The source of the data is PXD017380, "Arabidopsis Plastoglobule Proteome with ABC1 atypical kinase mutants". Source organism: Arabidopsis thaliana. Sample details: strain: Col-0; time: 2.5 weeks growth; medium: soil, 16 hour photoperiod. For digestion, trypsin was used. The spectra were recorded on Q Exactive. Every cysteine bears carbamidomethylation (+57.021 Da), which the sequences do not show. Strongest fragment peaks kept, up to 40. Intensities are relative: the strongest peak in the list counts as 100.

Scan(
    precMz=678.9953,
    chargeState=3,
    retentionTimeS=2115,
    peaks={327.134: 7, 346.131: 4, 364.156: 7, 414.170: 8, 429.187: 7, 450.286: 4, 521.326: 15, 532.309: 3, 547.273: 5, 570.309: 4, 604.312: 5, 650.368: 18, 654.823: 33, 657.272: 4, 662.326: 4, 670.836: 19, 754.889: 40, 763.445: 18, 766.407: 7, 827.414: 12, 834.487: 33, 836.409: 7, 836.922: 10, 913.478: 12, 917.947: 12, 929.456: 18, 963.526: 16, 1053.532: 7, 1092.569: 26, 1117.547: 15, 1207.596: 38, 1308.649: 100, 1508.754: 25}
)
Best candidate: AEYYSITDEEALEAFKR, probability 99%
Molecular formula: C91H135N21O32
Calculated monoisotopic mass: 2033.9582 Da
Precursor neutral mass: 2033.964 Da
Order taken from the database: A1-E2, S5-I6, F15-R17
What each peak is: 450.286: y3, 521.326: y4, 650.368: y5, 763.445: y6, 834.487: y7, 963.526: y8, 1092.569: y9, 1207.596: y10, 604.312: y10 2+, 1308.649: y11, 654.823: y11 2+, 1508.754: y13, 754.889: y13 2+, 836.409: y14 2+, 917.947: y15 2+, 364.156: b3, 827.414: y14-H2O 2+, 327.134: int YY, 414.170: int YYS